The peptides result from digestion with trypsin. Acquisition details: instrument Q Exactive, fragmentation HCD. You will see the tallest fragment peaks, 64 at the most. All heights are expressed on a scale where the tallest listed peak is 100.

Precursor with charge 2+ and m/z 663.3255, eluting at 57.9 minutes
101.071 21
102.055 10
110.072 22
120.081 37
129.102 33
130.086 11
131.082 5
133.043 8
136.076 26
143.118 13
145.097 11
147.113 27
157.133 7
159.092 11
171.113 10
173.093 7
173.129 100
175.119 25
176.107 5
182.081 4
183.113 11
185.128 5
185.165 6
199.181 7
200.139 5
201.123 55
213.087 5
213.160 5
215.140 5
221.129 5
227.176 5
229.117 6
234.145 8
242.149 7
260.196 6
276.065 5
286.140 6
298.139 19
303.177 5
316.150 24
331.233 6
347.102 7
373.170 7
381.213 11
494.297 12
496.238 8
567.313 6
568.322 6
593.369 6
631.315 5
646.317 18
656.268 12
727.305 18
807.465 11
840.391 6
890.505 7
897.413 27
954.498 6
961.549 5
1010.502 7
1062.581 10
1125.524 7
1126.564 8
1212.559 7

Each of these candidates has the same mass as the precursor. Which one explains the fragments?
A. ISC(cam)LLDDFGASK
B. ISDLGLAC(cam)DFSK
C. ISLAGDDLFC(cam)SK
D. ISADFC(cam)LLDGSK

Answer: B
b and y ions matched to peaks: 5 for A, 13 for B, 5 for C and 5 for D.

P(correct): 99%
Ion assignments: 147.11 [y1]; 234.15 [y2]; 381.21 [y3]; 496.24 [y4]; 656.27 [y5]; 727.31 [y6]; 840.39 [y7]; 897.41 [y8]; 1010.50 [y9]; 1125.52 [y10]; 1212.56 [y11]; 201.12 [b2]; 316.15 [b3]; 129.10 [y1-18]; 130.09 [y1-17]; 183.11 [b2-18]; 298.14 [b3-18]; 173.13 [a2]; 143.12 [int LG-28]; 157.13 [int LA-28]; 171.11 [int LG]; 185.13 [int LA]; 229.12 [int DL]; 242.15 [int GLA]; 276.07 [int C(cam)D]; 286.14 [int DLG]; 347.10 [int AC(cam)D]; 373.17 [int SDLG]; 120.08 [imm. F]; 133.04 [imm. C(cam)]
Another precursor seems to contribute: TVTAM(ox)DVVYALK/2 at m/z 663.85, with 260.20 [y2]; 331.23 [y3]; 494.30 [y4]; 593.37 [y5]; 807.47 [y7]; 954.50 [y8]